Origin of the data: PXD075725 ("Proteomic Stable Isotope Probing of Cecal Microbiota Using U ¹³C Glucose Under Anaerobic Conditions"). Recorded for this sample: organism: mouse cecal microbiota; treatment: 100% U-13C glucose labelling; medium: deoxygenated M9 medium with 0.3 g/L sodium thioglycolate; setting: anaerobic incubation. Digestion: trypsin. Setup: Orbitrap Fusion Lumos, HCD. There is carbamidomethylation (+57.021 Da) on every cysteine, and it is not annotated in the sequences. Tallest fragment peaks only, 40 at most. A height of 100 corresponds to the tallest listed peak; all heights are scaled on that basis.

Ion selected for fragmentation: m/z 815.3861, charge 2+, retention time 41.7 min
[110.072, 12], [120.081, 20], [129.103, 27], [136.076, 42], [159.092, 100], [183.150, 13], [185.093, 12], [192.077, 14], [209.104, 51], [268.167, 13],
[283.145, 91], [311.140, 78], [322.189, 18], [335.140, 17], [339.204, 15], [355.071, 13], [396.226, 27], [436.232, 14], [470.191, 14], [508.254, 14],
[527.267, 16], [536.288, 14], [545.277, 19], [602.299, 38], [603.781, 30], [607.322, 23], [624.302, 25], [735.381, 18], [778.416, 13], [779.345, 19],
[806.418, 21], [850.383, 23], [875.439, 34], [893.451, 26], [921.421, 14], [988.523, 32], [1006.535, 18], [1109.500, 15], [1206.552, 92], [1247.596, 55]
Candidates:
1) YFIPSTAANGGDFNR, probability 99%
PTMs: none | Intensity explained: 42% | Bonds covered: 7 of 14 | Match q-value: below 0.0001 | Observed mass: 1628.758 Da | Order not shown by the fragments: Y1-F2, S5-T6, N9-D12, F13-R15
Peak labels:
ion	m/z
y12	1206.552
a2	283.145
b2	311.140
immonium Y	136.076
y12++	603.781
a3	396.226
y8	850.383
immonium F	120.081
y7	779.345
y11	1109.500
y9	921.421
y3	436.232
PS internal	185.093